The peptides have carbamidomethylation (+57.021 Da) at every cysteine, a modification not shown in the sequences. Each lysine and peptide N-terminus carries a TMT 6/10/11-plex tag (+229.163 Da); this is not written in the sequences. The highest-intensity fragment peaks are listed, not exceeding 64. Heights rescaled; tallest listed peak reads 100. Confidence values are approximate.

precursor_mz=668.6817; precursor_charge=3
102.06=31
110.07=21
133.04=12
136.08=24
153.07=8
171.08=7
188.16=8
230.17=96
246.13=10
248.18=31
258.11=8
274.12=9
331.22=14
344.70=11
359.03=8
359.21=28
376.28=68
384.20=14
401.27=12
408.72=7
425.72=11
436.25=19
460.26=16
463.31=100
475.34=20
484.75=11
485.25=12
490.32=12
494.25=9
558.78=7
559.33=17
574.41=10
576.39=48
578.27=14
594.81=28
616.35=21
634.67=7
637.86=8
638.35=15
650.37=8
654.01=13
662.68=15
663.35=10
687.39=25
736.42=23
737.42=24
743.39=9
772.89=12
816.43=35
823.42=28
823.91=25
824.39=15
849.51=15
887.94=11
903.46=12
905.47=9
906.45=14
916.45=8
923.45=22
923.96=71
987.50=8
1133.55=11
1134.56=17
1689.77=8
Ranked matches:
- ETVGAESTELCLSK, carrying a sodium ion in place of a proton (+21.982 Da) at an undetermined site 90%
Precursor neutral mass: 2003.023 Da
Fragment annotation: [(463.31, "y2"), (230.17, "cleaved tag"), (376.28, "y1"), (576.39, "y3"), (816.43, "b6"), (102.06, "imm(E)"), (359.21, "b1"), (594.81, "y8^2+"), (823.42, "y13^2+"), (687.39, "b5"), (736.42, "y4"), (616.35, "b4"), (559.33, "b3"), (460.26, "b2"), (662.68, "precursor-H2O^3+"), (849.51, "y5"), (331.22, "a1"), (772.89, "y12^2+"), (133.04, "imm(C(cam))"), (903.46, "b7"), (246.13, "internal-LC-CO"), (274.12, "internal-LC"), (258.11, "internal-GAE")]

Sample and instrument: Sample origin: Eriocheir sinensis. Sample details: material: androgenic gland. The proteins underwent trypsin digestion. Instrument = Q Exactive HF; fragmentation = HCD.